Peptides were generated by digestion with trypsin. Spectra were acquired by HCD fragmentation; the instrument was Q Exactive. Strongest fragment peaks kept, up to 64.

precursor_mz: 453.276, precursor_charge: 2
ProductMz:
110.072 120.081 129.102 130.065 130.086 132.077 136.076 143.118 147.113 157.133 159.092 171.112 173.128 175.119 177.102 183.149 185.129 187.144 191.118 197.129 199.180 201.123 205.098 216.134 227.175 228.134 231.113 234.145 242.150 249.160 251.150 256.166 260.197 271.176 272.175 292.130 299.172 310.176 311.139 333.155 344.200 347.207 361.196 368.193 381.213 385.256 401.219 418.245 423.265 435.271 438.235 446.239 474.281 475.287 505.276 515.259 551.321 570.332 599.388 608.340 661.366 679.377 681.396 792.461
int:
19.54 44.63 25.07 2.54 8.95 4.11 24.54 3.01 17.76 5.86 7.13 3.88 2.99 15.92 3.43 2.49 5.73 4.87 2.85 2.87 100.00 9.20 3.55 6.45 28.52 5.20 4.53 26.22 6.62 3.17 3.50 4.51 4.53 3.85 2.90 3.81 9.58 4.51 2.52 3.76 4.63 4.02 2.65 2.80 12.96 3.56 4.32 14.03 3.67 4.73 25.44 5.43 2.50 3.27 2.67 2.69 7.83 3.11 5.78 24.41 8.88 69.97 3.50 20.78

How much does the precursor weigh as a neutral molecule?
The value is 904.537 Da, the product of (m/z − 1.00728) and 2.

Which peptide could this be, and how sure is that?
1. ILAGLGFSK | 0.99

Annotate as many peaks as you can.
147.113,y1
234.145,y2
381.213,y3
438.235,y4
551.321,y5
608.340,y6
679.377,y7
792.461,y8
227.175,b2
129.102,y1-H2O
130.086,y1-NH3
216.134,y2-H2O
661.366,y7-H2O
199.180,a2
143.118,internal-GL-CO
157.133,internal-LA-CO
171.112,internal-GL
177.102,internal-GF-CO
185.129,internal-LA
205.098,internal-GF
228.134,internal-GLG
242.150,internal-LAG
292.130,internal-GFS
299.172,internal-AGLG
120.081,Imm-F

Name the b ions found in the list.
b2.

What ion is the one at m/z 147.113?
You are looking at y1 at m/z 147.113, which corresponds to the last residue (K), charge 1+.